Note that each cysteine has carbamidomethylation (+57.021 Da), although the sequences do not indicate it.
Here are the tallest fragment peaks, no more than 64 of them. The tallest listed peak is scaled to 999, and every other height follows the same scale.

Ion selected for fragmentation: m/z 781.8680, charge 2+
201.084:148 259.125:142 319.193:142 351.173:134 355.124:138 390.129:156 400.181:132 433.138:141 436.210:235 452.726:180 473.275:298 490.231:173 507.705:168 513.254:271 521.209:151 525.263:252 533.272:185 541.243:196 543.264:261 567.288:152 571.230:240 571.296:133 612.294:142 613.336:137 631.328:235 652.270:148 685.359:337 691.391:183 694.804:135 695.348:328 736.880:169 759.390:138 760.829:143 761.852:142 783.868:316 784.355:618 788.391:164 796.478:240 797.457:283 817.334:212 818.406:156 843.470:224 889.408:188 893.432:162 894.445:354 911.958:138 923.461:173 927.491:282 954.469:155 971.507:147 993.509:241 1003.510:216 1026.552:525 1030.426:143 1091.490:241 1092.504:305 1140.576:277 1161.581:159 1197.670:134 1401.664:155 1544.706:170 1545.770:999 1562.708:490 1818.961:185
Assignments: 631.328 y5, 889.408 y7 +EE, 1091.490 y9 +AM, 201.084 b2 +EA, 543.264 y4-17, 436.210 y7-18^2, 525.263 b6-18
Candidate sequences:
* EALSAAMEEAQAWR: high
Modifications: none | Elemental formula: C66H103N19O23S | Mass error: +1.3 ppm | From protein: Growth factor receptor-bound protein 7 (Grb7, Q03160) | Position in protein: 393-406 | Taxon: Mus musculus | Measured neutral mass: 1561.721 Da

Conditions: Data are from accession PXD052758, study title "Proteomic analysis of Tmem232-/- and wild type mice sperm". Biological source: Mus musculus. Recorded for this sample: material: sperm from caudal epididymis; time: 8 weeks old; multiplexed genotypes: Tmem232 knockout and wild type. The proteins underwent trypsin digestion. The experiment used timsTOF Pro as its mass spectrometer. Fragment m/z values are singly charged equivalents where a charge could be assigned, and as recorded otherwise.